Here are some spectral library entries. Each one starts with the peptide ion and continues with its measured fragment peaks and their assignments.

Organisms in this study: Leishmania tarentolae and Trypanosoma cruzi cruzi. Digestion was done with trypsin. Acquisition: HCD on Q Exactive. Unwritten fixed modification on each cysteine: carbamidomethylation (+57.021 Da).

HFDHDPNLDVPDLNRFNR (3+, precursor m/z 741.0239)
157.11	5	y(1)-H2O
166.80	4	?
167.06	4	?
171.15	6	?
175.12	37	y(1)
178.05	16	?
186.35	4	?
207.00	5	?
210.03	30	?
211.01	6	?
212.04	5	?
212.10	14	internal PN
212.12	5	?
213.09	6	internal DP
214.98	4	?
225.10	5	internal DH-CO
253.09	27	internal DH
257.14	86	a(2)
272.14	4	y(2)-NH3
272.82	5	?
285.13	100	b(2)
299.06	18	?
321.13	11	?
325.19	4	internal PNL
338.94	9	?
359.03	5	?
368.12	14	internal DHD
382.15	30	b(3)-H2O
400.16	43	b(3)
410.23	7	y(6)²⁺
428.16	6	?
436.23	6	y(3)
440.21	11	internal DPNL
441.99	7	?
443.00	5	?
484.60	4	?
509.23	8	a(4)
515.19	21	internal FDHD
537.22	8	b(4)
539.29	6	?
565.81	15	y(9)²⁺
634.23	7	b(5)-H2O
652.25	75	b(5)
692.30	5	?
762.83	4	?
785.41	16	y(13)²⁺
807.33	9	?
819.46	21	y(6)
863.34	5	b(7)
864.44	4	?
875.42	6	?
895.98	4	?
954.38	5	?
960.46	5	y(16)-NH3²⁺
968.97	6	y(16)²⁺
1014.51	25	y(8)-NH3
1031.54	12	y(8)
1091.46	33	b(9)
1130.61	10	y(9)
1190.50	5	?
1395.75	5	?
1402.58	5	b(12)
1599.37	4	?
2008.65	6	?
Confidence: high, 99%

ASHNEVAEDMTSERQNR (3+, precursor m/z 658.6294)
136.08	22	?
136.08	4	?
138.07	5	?
141.97	5	?
155.09	7	?
157.11	5	y(1)-H2O
159.08	6	b(2)
175.12	23	y(1)
179.09	4	?
197.10	6	internal SH-CO
207.09	13	internal SH-H2O
224.12	5	internal HN-CO
225.10	27	internal SH
234.14	11	?
244.09	16	internal NE
248.11	12	?
252.11	38	internal HN
253.09	5	?
260.11	40	?
277.14	4	?
278.12	45	b(3)-H2O
287.16	5	y(4)²⁺
296.14	51	b(3)
316.11	6	internal AED
339.14	6	internal SHN
343.16	10	internal NEV
363.14	6	internal HNE-H2O
381.15	10	internal HNE
382.18	7	a(4)
410.18	29	b(4)
417.22	8	y(3)
511.24	50	y(8)²⁺
530.27	6	?
539.22	27	b(5)
564.57	5	?
568.76	12	y(9)²⁺
580.80	9	?
600.27	11	?
605.94	42	y(15)³⁺
610.29	5	?
610.72	4	?
633.28	7	y(10)²⁺
634.96	6	?
635.28	8	?
637.85	6	?
638.29	18	b(6)
643.36	10	?
650.35	12	?
652.96	11	prec-NH3³⁺
668.80	34	y(11)²⁺
718.34	31	y(12)²⁺
771.45	8	?
772.37	14	y(6)-NH3
773.84	10	y(13)-H2O²⁺
782.85	40	y(13)²⁺
795.33	8	?
830.88	5	y(14)-H2O²⁺
831.37	15	y(14)-NH3²⁺
839.88	100	y(14)²⁺
873.42	10	y(7)-NH3
876.75	6	?
953.39	8	b(9)
1004.47	5	y(8)-NH3
1319.58	7	y(11)-NH3
Confidence: high, 99%